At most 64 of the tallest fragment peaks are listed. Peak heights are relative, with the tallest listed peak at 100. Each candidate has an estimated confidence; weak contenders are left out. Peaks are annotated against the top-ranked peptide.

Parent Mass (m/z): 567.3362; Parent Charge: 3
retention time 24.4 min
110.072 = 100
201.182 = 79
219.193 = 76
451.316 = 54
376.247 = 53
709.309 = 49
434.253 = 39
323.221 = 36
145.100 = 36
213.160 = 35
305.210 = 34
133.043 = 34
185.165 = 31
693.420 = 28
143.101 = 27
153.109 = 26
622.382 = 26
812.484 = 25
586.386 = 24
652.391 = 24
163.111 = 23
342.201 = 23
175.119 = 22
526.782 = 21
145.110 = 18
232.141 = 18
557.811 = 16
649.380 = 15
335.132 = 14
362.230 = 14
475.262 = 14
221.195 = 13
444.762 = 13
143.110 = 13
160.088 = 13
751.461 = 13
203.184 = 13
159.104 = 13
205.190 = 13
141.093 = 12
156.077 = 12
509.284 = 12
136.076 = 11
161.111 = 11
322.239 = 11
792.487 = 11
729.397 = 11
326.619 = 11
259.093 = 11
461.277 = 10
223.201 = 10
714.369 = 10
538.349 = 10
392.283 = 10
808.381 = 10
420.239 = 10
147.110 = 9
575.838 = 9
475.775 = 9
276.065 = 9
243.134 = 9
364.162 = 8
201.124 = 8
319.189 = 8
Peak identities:
- 451.32: y(1)
- 538.35: y(2)
- 652.39: y(3)
- 751.46: y(4)
- 444.76: y(5)²⁺
- 509.28: y(6)²⁺
- 557.81: y(7)²⁺
- 376.25: b(1)
- 586.39: b(3)
- 812.48: b(5)
- 364.16: int PEH
- 110.07: imm(H)
- 305.21: whole tag
Putative peptide: [iTRAQ8plex]-APLPEHVNSK[iTRAQ8plex]
Estimated confidence: very strong
Mods: an iTRAQ 8-plex tag on the N-terminus and an iTRAQ 8-plex tag on K10
Calculated monoisotopic mass: 1698.9878 Da
Mass error: -0.6 ppm
Matched intensity: 28%
Bonds covered: 8 of 9
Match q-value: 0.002
Source protein: Prolyl endopeptidase (C7M84_022428, A0A423U6S1)
Protein positions: 310-319
Observed mass: 1698.987 Da
Cleavage: one end was not made by the enzyme
Residues whose order the peaks leave open: P2-L3

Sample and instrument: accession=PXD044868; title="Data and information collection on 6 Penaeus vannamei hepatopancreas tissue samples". The biological material was derived from Penaeus vannamei. Recorded for this sample: material: hepatopancreas; treatment: white spot syndrome virus infection; time: 12 h post infection. The peptides result from digestion with trypsin. Recorded on Q Exactive HF.